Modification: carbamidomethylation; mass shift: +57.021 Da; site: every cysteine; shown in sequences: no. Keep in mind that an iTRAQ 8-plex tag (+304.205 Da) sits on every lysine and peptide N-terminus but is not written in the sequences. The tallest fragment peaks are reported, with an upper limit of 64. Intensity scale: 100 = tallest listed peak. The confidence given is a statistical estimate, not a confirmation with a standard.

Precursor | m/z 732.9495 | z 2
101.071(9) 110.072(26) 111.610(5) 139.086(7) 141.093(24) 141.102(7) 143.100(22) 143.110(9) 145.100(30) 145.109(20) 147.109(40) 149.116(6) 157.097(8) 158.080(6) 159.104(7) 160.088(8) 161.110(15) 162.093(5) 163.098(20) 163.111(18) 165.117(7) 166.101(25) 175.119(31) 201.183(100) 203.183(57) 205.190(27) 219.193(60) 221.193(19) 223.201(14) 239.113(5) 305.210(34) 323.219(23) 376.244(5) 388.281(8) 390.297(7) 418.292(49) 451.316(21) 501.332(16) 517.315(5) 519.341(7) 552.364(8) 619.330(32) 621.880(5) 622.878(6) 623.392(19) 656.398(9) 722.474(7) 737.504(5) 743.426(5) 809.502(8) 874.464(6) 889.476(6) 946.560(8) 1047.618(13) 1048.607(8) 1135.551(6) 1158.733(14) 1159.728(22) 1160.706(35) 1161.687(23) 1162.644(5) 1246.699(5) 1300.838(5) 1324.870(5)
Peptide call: LTHSVATK (0.99)
Modifications: only the fixed ones; Molecular formula: C51[13C]14H113N17[15N]2O18; Explained intensity: 22%; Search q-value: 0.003; Measured neutral mass: 1463.884 Da; Peptide ends: one end was not made by the enzyme; Order not shown by the fragments: none
Assignments:
110.07	Imm-H
305.21	tag ion
390.30	a1
418.29	b1
451.32	y1
501.33	b2-H2O
519.34	b2
552.36	y2
623.39	y3
656.40	b3
722.47	y4
743.43	b4
809.50	y5
946.56	y6
1047.62	y7

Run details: The origin of the sample is Prorocentrum donghaiense. The enzyme used for digestion was trypsin. The instrument in this experiment was Q Exactive; ions were fragmented by HCD.